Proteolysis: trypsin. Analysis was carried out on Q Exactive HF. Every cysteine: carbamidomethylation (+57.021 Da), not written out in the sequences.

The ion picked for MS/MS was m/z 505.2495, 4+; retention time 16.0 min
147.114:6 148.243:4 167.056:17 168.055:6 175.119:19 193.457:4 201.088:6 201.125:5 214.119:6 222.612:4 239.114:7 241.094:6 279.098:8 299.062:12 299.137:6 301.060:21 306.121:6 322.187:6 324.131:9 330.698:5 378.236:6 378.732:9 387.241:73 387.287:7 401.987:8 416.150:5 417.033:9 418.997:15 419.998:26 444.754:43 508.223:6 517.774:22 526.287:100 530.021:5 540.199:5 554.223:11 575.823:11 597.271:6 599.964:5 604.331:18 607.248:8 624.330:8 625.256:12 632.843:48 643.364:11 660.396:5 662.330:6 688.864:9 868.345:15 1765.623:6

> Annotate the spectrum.
526.29	y8^2+
387.24	y6^2+
632.84	y11^2+
444.75	y7^2+
517.77	y8-17^2+
175.12	y1
604.33	y10^2+
868.35	b9
625.26	b6
554.22	b5
643.36	y5-17
575.82	y9^2+
378.73	y6-17^2+
324.13	b3
624.33	y11-17^2+
607.25	b6-18
279.10	int. YD
239.11	int. HT
322.19	y5-17^2+
306.12	b3-18
378.24	y6-18^2+
214.12	int. GGV
201.09	int. EA
330.70	y5^2+
660.40	y5
201.13	int. IS

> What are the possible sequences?
GEHTEAEGGVYDISNKRR
ID confidence: 0.99

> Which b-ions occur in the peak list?
b3, b5, b6 and b9.

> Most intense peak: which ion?
What appears at m/z 526.287 is y8^2+, namely the last 8 residues (YDISNKRR), charge 2+.

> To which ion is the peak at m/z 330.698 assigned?
Peak m/z 330.698 -> y5^2+: the last 5 residues (SNKRR), charge 2+.

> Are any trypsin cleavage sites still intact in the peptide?
2: after K16 and R17.